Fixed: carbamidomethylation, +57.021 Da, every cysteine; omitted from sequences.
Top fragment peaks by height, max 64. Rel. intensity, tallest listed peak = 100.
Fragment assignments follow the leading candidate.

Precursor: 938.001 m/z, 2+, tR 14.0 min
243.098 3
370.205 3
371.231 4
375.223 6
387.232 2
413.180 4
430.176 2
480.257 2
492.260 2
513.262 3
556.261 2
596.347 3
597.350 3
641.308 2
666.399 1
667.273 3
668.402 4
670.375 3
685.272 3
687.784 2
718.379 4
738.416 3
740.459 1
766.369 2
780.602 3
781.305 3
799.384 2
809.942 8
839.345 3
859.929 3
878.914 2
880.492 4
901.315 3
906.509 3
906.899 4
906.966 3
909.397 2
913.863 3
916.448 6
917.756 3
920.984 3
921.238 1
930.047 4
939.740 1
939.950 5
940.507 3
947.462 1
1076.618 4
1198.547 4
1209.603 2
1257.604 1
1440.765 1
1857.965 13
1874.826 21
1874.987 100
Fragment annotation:
1874.987  parent
809.942  y(18)++
880.492  y(10)
1076.618  y(12)
371.231  y(3)
596.347  y(6)
370.205  b(3)
738.416  y(8)
799.384  b(8)
480.257  b(5)-H2O
Best candidate: QQLAGPGM(ox)PVAAAAGPAPVR
How sure: fairly high, 90%
Modifications: oxidation on M8 | Calculated mass: 1873.9833 Da | Share of listed intensity explained: 46% | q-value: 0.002 | Source protein: Major facilitator superfamily MFS_1 (Amuc_1424, B2UKX3) | Taxon: Akkermansia muciniphila | Order not fixed by the main ion series: A4-M8, P9-V10, G15-A17, P18-R20

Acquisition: The sample originates from Akkermansia muciniphila ATCC BAA-835. Conditions of this sample: strain: ATCC BAA-835; treatment: monoculture; medium: BHI base medium; material: cell pellet; time: 24 h. Peptides were generated by digestion with trypsin. Instrument used: timsTOF Pro.